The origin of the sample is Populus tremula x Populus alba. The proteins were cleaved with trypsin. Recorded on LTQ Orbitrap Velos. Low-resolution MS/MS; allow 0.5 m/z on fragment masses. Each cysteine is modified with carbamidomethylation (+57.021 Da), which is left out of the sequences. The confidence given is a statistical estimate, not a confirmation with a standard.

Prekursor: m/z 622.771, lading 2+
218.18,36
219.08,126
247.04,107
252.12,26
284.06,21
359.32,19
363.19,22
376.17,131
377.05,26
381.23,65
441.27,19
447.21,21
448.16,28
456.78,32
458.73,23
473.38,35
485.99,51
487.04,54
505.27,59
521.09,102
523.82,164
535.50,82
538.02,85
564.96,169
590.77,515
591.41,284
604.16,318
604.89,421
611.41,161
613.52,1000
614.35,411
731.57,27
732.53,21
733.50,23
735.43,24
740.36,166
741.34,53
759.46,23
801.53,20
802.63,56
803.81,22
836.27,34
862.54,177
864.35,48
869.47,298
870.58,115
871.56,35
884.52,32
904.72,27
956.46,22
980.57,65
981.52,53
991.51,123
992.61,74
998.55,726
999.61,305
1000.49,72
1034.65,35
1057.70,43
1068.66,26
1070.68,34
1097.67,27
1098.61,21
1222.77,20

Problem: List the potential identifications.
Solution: M[Oxidation]VEEETEYAK (99%)

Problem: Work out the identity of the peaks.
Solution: 218.18 -> y2, 219.08 -> a2, 247.04 -> b2, 363.19 -> y3-H2O, 376.17 -> b3, 377.05 -> b3 isotope, 381.23 -> y3, 505.27 -> b4, 611.41 -> y5, 613.52 -> prec-H2O^2+, 735.43 -> b6, 740.36 -> y6, 741.34 -> y6 isotope, 864.35 -> b7, 869.47 -> y7, 870.58 -> y7 isotope, 980.57 -> y8-H2O, 998.55 -> y8, 999.61 -> y8 isotope, 1097.67 -> y9

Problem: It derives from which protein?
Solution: Uncharacterized protein (POPTR_009G049400v4, A0ACC0SGL7, Populus trichocarpa), residues 327 to 336; it is shared, with other genes numbering 3.

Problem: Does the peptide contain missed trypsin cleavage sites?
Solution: It has none.

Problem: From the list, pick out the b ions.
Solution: b2, b3, b4, b6 and b7.